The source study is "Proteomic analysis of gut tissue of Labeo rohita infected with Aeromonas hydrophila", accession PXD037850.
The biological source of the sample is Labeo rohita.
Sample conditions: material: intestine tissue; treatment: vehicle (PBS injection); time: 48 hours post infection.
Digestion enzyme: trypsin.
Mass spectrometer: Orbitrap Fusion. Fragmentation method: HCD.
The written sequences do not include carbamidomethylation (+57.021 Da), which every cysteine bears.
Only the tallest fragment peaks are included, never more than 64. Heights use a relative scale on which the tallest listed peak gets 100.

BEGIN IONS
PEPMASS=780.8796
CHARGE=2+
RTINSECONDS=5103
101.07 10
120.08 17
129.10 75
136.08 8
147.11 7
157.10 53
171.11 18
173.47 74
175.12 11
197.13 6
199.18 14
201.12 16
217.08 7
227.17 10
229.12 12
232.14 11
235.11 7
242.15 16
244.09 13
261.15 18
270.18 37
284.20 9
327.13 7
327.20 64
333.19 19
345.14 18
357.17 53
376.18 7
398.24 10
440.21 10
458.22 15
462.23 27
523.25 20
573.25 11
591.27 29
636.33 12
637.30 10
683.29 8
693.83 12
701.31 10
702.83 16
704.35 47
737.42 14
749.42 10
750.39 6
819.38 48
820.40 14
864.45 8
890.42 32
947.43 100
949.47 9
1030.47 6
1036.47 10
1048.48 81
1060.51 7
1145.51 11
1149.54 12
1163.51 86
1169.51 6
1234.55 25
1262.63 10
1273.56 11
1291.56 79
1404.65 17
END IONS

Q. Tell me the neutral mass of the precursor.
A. 1559.745 Da, the result of (m/z minus 1.00728) times 2.

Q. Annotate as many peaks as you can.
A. 175.12 is y1; 232.14 is y2; 333.19 is y3; 462.23 is y4; 591.27 is y5; 704.35 is y6; 819.38 is y7; 890.42 is y8; 947.43 is y9; 1048.48 is y10; 1163.51 is y11; 1234.55 is y12; 1291.56 is y13; 1404.65 is y14; 702.83 is y14²⁺; 157.10 is b1; 270.18 is b2; 327.20 is b3; 398.24 is b4; 573.25 is y5-H2O; 1030.47 is y10-H2O; 1145.51 is y11-H2O; 1273.56 is y13-H2O; 693.83 is y14-H2O²⁺; 129.10 is a1; 171.11 is int LG; 201.12 is int DL-CO; 217.08 is int DT; 229.12 is int DL; 242.15 is int LGA; 244.09 is int GAD; 345.14 is int GADT; 357.17 is int LGAD

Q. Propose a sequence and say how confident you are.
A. [+43.0058]-ILGADTGADLEETGR
Confidence: 85%

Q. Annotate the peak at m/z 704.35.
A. Assignment for m/z 704.35: y6, i.e. the last 6 residues (LEETGR), charge 1+.

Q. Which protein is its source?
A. ATP synthase subunit alpha (ROHU_004846, A0A498NGM2), residues 59 to 73 (shared; other genes: 1).